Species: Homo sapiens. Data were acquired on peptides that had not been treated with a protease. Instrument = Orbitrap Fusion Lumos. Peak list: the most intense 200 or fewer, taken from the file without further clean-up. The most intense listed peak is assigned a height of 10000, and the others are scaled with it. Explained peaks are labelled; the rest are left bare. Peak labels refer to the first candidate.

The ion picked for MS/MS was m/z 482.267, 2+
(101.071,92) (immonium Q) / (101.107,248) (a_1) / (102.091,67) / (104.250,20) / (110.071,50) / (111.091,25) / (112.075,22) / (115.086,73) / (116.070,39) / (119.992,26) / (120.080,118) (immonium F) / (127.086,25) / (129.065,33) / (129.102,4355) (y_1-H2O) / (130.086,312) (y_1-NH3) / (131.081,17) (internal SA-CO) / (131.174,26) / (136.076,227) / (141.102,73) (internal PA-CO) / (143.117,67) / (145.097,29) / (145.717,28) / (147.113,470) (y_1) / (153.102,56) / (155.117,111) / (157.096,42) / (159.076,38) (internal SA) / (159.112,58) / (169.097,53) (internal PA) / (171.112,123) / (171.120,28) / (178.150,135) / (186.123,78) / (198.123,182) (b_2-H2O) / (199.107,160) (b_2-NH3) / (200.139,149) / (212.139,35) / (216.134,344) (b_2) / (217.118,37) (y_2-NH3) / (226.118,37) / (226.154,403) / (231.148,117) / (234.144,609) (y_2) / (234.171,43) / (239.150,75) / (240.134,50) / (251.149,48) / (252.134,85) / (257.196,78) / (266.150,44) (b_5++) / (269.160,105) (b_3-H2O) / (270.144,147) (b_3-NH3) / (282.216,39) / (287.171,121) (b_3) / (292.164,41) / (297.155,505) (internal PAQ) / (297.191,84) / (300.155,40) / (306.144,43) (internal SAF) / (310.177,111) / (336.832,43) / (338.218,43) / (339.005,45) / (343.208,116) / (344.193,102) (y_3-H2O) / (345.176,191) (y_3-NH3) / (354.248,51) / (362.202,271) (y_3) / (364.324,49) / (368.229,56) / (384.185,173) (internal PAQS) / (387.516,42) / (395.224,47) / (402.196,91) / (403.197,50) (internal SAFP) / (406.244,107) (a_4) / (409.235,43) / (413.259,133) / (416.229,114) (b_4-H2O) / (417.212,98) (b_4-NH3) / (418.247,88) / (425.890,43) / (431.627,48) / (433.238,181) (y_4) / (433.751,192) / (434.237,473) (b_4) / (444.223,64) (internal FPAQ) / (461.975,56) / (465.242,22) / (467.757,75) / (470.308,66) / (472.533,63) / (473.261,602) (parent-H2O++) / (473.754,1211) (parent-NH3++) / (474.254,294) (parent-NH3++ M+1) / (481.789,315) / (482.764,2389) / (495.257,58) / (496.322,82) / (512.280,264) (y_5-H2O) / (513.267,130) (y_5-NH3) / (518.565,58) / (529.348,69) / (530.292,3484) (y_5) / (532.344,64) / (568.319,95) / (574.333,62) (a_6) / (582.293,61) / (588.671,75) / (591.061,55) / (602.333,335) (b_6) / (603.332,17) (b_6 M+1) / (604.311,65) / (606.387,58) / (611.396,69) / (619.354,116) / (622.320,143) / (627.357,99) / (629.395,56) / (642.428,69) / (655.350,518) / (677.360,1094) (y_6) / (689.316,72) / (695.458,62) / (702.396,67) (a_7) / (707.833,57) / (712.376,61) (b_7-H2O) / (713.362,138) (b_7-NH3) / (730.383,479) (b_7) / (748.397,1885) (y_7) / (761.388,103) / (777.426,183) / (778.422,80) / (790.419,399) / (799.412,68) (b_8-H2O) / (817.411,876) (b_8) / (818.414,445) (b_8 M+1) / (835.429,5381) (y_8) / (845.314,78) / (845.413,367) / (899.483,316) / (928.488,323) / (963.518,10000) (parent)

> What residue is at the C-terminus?
Residue: lysine (K).

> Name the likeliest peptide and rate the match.
KSAFPAQSK
ID confidence: very high
Alternatives: nothing close

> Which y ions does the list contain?
y1, y2, y3, y4, y5, y6, y7 and y8.

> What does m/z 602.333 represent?
m/z 602.333 is labelled b_6, which refers to the first 6 residues (KSAFPA), charge 1+.